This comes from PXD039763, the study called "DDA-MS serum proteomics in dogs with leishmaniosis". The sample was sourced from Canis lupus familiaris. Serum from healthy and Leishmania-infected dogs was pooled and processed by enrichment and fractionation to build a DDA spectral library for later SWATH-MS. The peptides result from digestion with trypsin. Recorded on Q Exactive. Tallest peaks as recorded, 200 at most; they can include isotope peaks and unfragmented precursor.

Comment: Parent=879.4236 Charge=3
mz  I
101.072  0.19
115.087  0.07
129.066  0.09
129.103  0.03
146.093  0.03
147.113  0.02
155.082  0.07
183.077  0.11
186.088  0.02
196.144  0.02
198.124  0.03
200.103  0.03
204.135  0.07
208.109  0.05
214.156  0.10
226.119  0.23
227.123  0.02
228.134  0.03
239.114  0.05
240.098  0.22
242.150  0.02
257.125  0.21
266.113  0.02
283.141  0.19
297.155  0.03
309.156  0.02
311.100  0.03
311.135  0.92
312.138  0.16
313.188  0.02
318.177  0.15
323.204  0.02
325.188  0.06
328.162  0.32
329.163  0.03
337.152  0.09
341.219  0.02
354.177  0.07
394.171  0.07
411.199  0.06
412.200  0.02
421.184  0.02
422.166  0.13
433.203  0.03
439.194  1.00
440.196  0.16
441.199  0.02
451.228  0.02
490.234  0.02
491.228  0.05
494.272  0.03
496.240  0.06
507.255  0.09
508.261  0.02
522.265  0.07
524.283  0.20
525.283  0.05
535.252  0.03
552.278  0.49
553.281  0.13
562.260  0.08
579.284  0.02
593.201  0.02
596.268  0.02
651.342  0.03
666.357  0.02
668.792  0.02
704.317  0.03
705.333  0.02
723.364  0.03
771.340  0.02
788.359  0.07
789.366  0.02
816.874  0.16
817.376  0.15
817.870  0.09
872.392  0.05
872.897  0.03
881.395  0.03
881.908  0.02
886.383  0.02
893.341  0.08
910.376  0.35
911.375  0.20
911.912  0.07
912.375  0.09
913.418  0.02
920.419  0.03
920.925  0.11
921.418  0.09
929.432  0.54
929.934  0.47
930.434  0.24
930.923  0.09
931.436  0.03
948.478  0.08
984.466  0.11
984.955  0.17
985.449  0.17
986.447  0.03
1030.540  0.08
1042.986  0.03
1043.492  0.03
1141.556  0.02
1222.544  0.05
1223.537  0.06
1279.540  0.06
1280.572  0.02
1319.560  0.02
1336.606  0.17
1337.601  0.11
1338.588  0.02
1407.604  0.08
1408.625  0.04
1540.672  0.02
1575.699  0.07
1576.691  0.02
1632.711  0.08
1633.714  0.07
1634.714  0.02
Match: [Gln->pyro-Glu]-QAQQIVQPQGPAAGGPSKPGC[Carbamidomethyl]YDNGK
Certainty: near certain, 99%
Monoisotopic mass: 2635.2449 Da
Error: +1.5 ppm
Bonds covered: 17 of 25
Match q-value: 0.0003
Residues the ladder does not order: Q1-A2, P8-Q9, P11-A12, P16-K18, P19-C21
Marked peaks: 147.11 y1, 204.14 y2, 318.18 y3, 433.20 y4, 596.27 y5, 910.38 y8, 1222.54 y11, 1336.61 y13, 668.79 y13²⁺, 1407.60 y14, 704.32 y14²⁺, 1575.70 y16, 788.36 y16²⁺, 1632.71 y17, 816.87 y17²⁺, 929.43 y19²⁺, 1042.99 y21²⁺, 183.08 b2, 311.14 b3, 439.19 b4, 552.28 b5, 651.34 b6, 129.10 y1-H2O, 893.34 y8-NH3, 1319.56 y13-NH3, 872.39 y18-NH3²⁺, 920.42 y19-H2O²⁺, 920.93 y19-NH3²⁺, 984.47 y20-H2O²⁺, 984.96 y20-NH3²⁺, 421.18 b4-H2O, 422.17 b4-NH3, 535.25 b5-NH3, 1141.56 b11-NH3, 155.08 a2, 283.14 a3, 411.20 a4, 524.28 a5, 129.07 internal AG, 186.09 internal QG, 198.12 internal QP-CO, 200.10 internal AQ, 214.16 internal QI-CO, 226.12 internal QP, 228.13 internal VQ, 242.15 internal QI, 257.13 internal QQ, 297.16 internal GPAA, 313.19 internal PSK, 325.19 internal VQP, 328.16 internal AQQ, 341.22 internal QIV, 354.18 internal QPQ, 451.23 internal PQGPA, 522.27 internal PQGPAA, 593.20 internal PGC[Carbamidomethyl]YD, 101.07 Imm-Q, 227.12 internal QP M+1, 312.14 b3 M+1, 329.16 internal AQQ M+1, 412.20 a4 M+1, 440.20 b4 M+1, 441.20 b4 M+2, 525.28 a5 M+1, 553.28 b5 M+1, 817.38 y17²⁺ M+1, 872.90 y18-NH3²⁺ M+1, 911.38 y8 M+1, 912.38 y8 M+2, 929.93 y19²⁺ M+1, 930.43 y19²⁺ M+2, 985.45 y20-NH3²⁺ M+1, 1043.49 y21²⁺ M+1, 1223.54 y11 M+1, 1337.60 y13 M+1, 1576.69 y16 M+1, 1633.71 y17 M+1, 1634.71 y17 M+2